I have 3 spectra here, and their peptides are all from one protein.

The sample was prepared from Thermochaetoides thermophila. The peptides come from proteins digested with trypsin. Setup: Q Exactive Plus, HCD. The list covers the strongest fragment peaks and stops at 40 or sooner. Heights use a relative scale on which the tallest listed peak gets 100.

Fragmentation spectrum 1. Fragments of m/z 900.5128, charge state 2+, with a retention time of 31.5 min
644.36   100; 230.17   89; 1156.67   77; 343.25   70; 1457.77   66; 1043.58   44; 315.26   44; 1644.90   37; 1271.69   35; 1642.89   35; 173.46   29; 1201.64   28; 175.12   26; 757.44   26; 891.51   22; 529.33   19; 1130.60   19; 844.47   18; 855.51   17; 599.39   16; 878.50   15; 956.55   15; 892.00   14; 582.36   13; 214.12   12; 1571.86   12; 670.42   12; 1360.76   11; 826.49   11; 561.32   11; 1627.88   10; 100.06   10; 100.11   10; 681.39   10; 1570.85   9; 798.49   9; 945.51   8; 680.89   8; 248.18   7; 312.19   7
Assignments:
175.12  y1
230.17  cleaved tag
312.19  internal PLT
315.26  a1
343.25  b1
529.33  b2
582.36  y5-NH3
599.39  y5
644.36  b3
670.42  y6
757.44  b4
798.49  y7
844.47  b5
855.51  y8
891.51  p-H2O 2+
892.00  p-NH3 2+
945.51  b6
956.55  y9
1043.58  y10
1130.60  b8
1156.67  y11
1201.64  b9
1271.69  y12
1457.77  y13
Match: [+229.1629]-IWDISTGQAPLTLR
How sure: very high, 99%

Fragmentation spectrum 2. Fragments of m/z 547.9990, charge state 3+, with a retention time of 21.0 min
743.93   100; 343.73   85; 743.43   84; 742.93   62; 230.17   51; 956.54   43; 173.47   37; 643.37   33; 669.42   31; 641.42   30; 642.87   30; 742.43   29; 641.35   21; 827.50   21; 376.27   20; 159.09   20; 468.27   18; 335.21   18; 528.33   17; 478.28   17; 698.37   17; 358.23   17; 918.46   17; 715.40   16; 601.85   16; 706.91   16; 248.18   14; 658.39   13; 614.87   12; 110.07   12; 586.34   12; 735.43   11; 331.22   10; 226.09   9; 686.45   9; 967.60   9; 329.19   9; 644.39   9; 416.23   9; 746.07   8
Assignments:
159.09  imm(W)
230.17  cleaved tag
335.21  y4-NH3 2+
343.73  y4 2+
358.23  b1
376.27  y1
528.33  b3
586.34  y8 2+
641.42  b4
669.42  y4-NH3
686.45  y4
827.50  b5
956.54  b6
Match: [+229.1629]-QIGLWEPGRK[+229.1629]
How sure: very high, 99%

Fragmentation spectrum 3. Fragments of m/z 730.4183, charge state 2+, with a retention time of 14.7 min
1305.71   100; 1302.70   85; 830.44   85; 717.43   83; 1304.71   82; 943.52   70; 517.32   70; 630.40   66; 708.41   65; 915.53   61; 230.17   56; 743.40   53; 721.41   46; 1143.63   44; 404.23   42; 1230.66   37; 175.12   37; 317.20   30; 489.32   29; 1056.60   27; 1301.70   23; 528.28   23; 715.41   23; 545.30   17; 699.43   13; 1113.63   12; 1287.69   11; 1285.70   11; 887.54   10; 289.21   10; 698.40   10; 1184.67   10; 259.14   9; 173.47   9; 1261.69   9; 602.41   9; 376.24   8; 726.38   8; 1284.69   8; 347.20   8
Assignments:
175.12  y1
230.17  cleaved tag
259.14  y2-NH3
289.21  a1
317.20  b1
347.20  y3
376.24  a2
404.23  b2
489.32  a3
517.32  b3
528.28  y5-NH3
545.30  y5
602.41  a4
630.40  b4
717.43  b5
721.41  p-H2O 2+
726.38  y7-NH3
743.40  y7
830.44  y8
887.54  a7
915.53  b7
943.52  y9
1056.60  y10
1113.63  b9
1143.63  y11
1184.67  b10
Match: [+229.1629]-SSIISPTPTATR
How sure: very high, 99%

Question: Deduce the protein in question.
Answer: Coronin (CTHT_0070970, G0SFI7, Chaetomium thermophilum).

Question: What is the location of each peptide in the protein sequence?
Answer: IWDISTGQAPLTLR (164-177), QIGLWEPGRK (249-258), SSIISPTPTATR (508-519).

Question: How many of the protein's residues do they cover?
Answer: 6%, that is 36 of 653 residues.